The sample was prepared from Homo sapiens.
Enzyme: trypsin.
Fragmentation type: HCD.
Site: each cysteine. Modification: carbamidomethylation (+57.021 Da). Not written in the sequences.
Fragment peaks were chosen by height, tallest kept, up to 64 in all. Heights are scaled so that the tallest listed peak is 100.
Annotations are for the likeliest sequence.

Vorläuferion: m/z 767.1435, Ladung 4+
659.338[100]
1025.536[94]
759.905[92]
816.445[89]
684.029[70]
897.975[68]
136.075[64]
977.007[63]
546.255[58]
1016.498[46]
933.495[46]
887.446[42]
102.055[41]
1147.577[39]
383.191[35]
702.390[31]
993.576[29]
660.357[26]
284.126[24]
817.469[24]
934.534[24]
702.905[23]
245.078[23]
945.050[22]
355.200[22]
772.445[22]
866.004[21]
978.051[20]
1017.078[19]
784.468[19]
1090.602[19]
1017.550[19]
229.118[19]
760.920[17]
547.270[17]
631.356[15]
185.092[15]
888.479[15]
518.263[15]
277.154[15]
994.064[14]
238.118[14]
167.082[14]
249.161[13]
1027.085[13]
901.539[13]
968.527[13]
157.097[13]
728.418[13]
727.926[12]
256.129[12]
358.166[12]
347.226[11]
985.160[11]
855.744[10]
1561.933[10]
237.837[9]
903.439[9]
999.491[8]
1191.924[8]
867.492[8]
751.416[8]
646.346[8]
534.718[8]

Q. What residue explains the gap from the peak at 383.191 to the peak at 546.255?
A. The spacing comes out at 163.064. That corresponds to tyrosine (Y), residue mass 163.063.

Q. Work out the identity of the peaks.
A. [(702.39, "y12^2"), (759.91, "y13^2 +D"), (816.45, "y14^2 +L"), (897.98, "y15^2 +Y"), (933.50, "y16^2 +A"), (977.01, "y17^2 +S"), (1025.54, "y18^2 +P"), (684.03, "y18^3"), (1147.58, "y20^2 +DE"), (284.13, "b3 +PAD"), (383.19, "b4 +V"), (546.26, "b5 +Y"), (659.34, "b6 +L"), (887.45, "b8 +ID"), (1016.50, "b9 +E"), (256.13, "a3"), (157.10, "int. PS-CO"), (167.08, "int. PS-H2O"), (185.09, "int. PS"), (229.12, "int. ID"), (245.08, "int. DE"), (249.16, "int. YL-CO"), (277.15, "int. YL"), (102.06, "immonium E"), (136.08, "immonium Y")]

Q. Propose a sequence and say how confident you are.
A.
1. PADVYLIDEPSAYLDSEQRLM(+15.99)AARVVK: secure

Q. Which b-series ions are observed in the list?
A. b3, b4, b5, b6, b8 and b9.

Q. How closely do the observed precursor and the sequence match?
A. The deviation from the calculated m/z of 767.1458 is -2.9 ppm.